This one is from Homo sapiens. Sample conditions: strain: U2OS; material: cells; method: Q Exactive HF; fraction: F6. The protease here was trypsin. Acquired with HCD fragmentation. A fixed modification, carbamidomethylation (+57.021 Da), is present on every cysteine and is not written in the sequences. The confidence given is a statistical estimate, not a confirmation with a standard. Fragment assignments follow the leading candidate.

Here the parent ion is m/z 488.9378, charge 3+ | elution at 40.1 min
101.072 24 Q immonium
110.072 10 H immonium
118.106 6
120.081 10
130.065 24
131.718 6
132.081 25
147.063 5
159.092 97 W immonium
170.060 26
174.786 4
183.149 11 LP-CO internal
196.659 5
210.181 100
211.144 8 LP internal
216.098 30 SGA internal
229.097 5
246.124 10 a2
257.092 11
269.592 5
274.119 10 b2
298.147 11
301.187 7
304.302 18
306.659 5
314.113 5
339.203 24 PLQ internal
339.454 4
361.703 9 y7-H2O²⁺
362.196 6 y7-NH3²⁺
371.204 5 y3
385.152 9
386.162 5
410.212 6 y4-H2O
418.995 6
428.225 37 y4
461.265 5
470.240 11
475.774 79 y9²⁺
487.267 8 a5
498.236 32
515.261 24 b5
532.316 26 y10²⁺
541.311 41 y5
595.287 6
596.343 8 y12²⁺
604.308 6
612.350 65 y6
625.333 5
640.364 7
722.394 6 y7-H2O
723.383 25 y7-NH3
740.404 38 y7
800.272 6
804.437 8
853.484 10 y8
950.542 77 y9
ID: WSGALPLQALGSHK
Probability correct: 0.99
Matched intensity: 64%
Backbone bonds with an ion: 9 of 13
Source protein: Protein FAM90A27P (FAM90A27P, A6NNH2)
Neutral mass: 1463.792 Da
Order not shown by the fragments: W1-S2, G3-A4, S12-K14